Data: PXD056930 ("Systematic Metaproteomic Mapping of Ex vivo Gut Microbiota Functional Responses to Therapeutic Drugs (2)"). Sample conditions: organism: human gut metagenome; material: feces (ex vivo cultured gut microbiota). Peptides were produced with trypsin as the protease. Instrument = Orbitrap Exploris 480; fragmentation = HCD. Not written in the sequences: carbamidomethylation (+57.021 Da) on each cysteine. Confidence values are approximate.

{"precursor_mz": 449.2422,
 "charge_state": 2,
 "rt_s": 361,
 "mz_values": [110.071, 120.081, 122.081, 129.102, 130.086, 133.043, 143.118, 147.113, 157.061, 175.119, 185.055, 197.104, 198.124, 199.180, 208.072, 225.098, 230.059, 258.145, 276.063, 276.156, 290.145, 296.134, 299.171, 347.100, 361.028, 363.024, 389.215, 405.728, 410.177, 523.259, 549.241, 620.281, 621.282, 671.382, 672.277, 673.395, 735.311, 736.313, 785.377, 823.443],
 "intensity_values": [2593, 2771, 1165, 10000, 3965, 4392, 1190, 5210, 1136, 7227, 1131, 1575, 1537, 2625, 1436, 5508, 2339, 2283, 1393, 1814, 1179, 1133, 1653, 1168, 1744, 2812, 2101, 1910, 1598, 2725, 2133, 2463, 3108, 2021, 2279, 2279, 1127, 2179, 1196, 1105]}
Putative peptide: SHANIVEK
Confidence in the match: firm, 99%
Elemental formula: C38H64N12O13; Calculated monoisotopic mass: 896.4716 Da; Mass error: -1.9 ppm; Share of listed intensity explained: 45%; Backbone bonds with an ion: 7 of 7; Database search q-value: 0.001; Precursor neutral mass: 896.470 Da
Peaks accounted for: {"immonium H": 110.071, "y1-H2O": 129.102, "y1-NH3": 130.086, "y1": 147.113, "a2": 197.104, "b2": 225.098, "y2-H2O": 258.145, "y2": 276.156, "b3": 296.134, "internal-ANI": 299.171, "y7 2+": 405.728, "b4": 410.177, "b5": 523.259, "y6": 673.395}